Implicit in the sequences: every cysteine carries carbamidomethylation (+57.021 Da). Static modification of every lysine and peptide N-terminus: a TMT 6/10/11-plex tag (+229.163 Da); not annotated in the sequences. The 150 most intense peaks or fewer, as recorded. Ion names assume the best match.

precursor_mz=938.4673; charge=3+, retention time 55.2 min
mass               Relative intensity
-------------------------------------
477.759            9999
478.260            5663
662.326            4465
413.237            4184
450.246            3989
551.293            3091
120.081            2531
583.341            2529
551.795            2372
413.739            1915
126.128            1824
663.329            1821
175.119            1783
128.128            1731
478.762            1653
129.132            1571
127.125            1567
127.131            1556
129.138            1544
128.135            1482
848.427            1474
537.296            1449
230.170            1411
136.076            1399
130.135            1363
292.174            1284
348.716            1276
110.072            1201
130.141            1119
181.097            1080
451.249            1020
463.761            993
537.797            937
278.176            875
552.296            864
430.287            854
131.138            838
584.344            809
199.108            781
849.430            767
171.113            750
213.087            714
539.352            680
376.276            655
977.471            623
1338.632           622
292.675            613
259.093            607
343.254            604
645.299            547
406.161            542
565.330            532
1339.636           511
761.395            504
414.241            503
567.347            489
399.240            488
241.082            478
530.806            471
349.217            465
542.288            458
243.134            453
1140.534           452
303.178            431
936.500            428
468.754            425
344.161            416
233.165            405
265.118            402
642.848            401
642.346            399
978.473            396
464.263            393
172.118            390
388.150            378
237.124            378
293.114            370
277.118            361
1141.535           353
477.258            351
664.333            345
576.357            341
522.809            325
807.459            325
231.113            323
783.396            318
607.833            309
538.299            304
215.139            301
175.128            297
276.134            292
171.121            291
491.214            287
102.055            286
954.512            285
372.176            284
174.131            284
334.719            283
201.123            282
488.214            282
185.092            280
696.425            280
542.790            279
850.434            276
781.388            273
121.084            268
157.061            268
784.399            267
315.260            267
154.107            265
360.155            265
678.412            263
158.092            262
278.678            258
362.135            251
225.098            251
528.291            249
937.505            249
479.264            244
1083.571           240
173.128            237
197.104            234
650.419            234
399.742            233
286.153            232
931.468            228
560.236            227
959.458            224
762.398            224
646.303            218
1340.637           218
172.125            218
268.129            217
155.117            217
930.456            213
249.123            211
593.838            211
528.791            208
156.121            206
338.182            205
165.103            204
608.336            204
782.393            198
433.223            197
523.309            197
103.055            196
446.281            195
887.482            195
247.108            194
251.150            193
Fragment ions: 175.12 y1, 303.18 y2, 450.25 y3, 662.33 y5, 761.40 y6, 848.43 y7, 977.47 y8, 1140.53 y9, 1338.63 y11, 343.25 b1, 430.29 b2, 583.34 b3, 292.17 b3^2, 696.43 b4, 348.72 b4^2, 413.24 b5^2, 954.51 b6, 477.76 b6^2, 551.29 b7^2, 607.83 b8^2, 158.09 y1-NH3, 286.15 y2-NH3, 433.22 y3-NH3, 645.30 y5-NH3, 959.46 y8-H2O, 565.33 b3-H2O, 678.41 b4-H2O, 807.46 b5-H2O, 936.50 b6-H2O, 468.75 b6-H2O^2, 1083.57 b7-H2O, 542.29 b7-H2O^2, 642.35 b9-H2O^2, 315.26 a1, 171.11 PT-CO internal, 173.13 IS-CO internal, 181.10 PT-H2O internal, 185.09 SP internal, 199.11 PT internal, 201.12 IS internal, 213.09 PD internal, 215.14 IE-CO internal, 237.12 TY-CO internal, 241.08 EE-H2O internal, 243.13 IE internal, 247.11 TY-H2O internal, 249.12 EF-CO internal, 259.09 EE internal, 265.12 TY internal, 276.13 FQ internal, 277.12 EF internal, 293.11 YE internal, 360.16 PDF internal, 372.18 IEE internal, 388.15 EEF-H2O internal, 406.16 EEF internal, 488.21 PDFQ internal, 491.21 PTYE internal, 102.06 immonium E, 110.07 immonium H, 120.08 immonium F, 136.08 immonium Y, 230.17 whole tag, 126.13 reporter, 127.13 reporter, 127.13 reporter, 128.13 reporter, 128.14 reporter, 129.13 reporter, 129.14 reporter, 130.14 reporter, 130.14 reporter, 131.14 reporter, 121.08 immonium F+i, 292.68 b3^2+i, 349.22 b4^2+i, 413.74 b5^2+i, 414.24 b5^2+2i, 451.25 y3+i, 478.26 b6^2+i, 478.76 b6^2+2i, 479.26 b6^2+3i, 542.79 b7-H2O^2+i, 551.80 b7^2+i, 552.30 b7^2+2i, 584.34 b3+i, 608.34 b8^2+i, 642.85 b9-H2O^2+i, 646.30 y5-NH3+i, 663.33 y5+i, 664.33 y5+2i, 762.40 y6+i, 849.43 y7+i, 850.43 y7+2i, 937.51 b6-H2O+i, 978.47 y8+i, 1141.54 y9+i, 1339.64 y11+i, 1340.64 y11+2i
First choice: LSH(ox)IEEFISSSPTYESVPDFQR
Estimated probability: 75%
Not ruled out: something unlisted (confidence 25%)

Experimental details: Organism(s): Mus musculus. Sample conditions: strain: C57BL/6 background; material: tibialis anterior muscle; health: mixed: healthy and Duchenne muscular dystrophy models; multiplexed genotypes: wild type, mdx, mdx52 (3 mice each); fraction: IEF fraction 39. Digestion: trypsin. Acquired on Q Exactive with HCD.